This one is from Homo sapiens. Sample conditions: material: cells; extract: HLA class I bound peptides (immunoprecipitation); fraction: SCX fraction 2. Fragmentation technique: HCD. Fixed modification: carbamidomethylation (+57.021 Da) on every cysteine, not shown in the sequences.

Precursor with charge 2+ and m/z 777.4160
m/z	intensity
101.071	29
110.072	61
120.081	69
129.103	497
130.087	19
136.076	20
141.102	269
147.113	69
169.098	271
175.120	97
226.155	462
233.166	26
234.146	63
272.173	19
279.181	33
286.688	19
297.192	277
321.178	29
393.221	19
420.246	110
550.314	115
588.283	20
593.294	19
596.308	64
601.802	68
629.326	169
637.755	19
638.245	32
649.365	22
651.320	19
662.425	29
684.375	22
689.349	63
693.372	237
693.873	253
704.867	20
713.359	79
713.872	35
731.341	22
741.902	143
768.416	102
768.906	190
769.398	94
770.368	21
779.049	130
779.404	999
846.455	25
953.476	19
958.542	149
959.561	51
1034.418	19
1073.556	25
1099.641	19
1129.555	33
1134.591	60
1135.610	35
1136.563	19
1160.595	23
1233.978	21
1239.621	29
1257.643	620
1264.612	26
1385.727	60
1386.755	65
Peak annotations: 147.113 -> y1 | 234.146 -> y2 | 321.178 -> y3 | 420.246 -> y4 | 689.349 -> y7 | 958.542 -> y9 | 1073.556 -> y10 | 1160.595 -> y11 | 1257.643 -> y12 | 629.326 -> y12++ | 1385.727 -> y13 | 693.372 -> y13++ | 741.902 -> y14++ | 169.098 -> b2 | 297.192 -> b3 | 596.308 -> b6 | 1134.591 -> b11 | 129.103 -> y1-H2O | 130.087 -> y1-NH3 | 1239.621 -> y12-H2O | 684.375 -> y13-H2O++ | 279.181 -> b3-H2O | 141.102 -> a2 | 768.416 -> precursor-H2O++ | 768.906 -> precursor-NH3++ | 226.155 -> int. PK | 693.873 -> y13++ M+1
Rank 1: APKPSDLRPGDVSSK (99%)
Modifications: none | Elemental formula: C66H112N20O23 | Monoisotopic mass: 1552.8209 Da | Precursor mass error: -2.2 ppm | Bonds covered: 11 of 14 | Source protein: Caldesmon (CALD1, Q05682) | Species: Homo sapiens | Neutral mass: 1552.817 Da | Residues the ladder does not order: L7-R8, P9-D11